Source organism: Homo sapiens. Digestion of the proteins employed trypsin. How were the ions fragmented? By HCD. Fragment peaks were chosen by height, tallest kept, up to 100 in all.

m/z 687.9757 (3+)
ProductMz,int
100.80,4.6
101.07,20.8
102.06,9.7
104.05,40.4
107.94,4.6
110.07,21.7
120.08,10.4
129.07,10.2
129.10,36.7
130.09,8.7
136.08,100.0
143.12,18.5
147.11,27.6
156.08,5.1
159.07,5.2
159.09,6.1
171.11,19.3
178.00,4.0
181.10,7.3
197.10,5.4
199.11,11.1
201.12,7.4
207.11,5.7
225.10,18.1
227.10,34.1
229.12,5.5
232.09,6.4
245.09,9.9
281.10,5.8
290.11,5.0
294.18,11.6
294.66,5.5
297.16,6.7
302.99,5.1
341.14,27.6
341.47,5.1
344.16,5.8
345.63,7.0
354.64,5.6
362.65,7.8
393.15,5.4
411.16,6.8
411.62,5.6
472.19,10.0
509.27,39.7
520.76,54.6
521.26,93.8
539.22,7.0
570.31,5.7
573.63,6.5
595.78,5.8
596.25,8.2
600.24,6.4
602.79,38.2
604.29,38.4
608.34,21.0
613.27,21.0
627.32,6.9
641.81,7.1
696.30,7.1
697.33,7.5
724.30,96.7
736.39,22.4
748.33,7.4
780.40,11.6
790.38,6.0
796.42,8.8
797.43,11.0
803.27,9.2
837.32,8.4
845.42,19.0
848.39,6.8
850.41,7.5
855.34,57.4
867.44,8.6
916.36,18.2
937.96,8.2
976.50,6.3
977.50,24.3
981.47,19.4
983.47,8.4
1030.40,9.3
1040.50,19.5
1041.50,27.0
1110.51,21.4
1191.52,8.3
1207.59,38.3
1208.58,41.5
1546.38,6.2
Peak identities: 101.07 [imm(Q)], 102.06 [imm(E)], 104.05 [imm(M)], 110.07 [imm(H)], 120.08 [imm(F)], 129.10 [y1-H2O], 130.09 [y1-NH3], 147.11 [y1], 197.10 [a2], 225.10 [b2], 290.11 [b6-NH3^2], 294.18 [y2], 341.14 [internal PEN], 362.65 [b7^2], 393.15 [b4-H2O], 411.16 [b4], 472.19 [internal MPEN], 509.27 [y4], 539.22 [b5], 595.78 [y10-NH3^2], 596.25 [b6], 604.29 [y10^2], 608.34 [y5], 696.30 [a7], 724.30 [b7], 736.39 [y6], 837.32 [b8-H2O], 850.41 [y7-NH3], 855.34 [b8], 867.44 [y7], 981.47 [y8], 1110.51 [y9], 1207.59 [y10]
Likeliest peptide: SHGEQGQMPENMQVSQFK
Est. probability: 99%
Not ruled out: -
Modifications: none
Formula: C85H132N26O30S2
Calculated monoisotopic mass: 2060.9044 Da
Matched intensity: 45%
Bond coverage: 14 of 17
Protein: Nuclear receptor subfamily 5 group A member 2 (NR5A2, O00482)
Neutral mass: 2060.905 Da
Order taken from the database: S1-H2, G3-E4, S15-Q16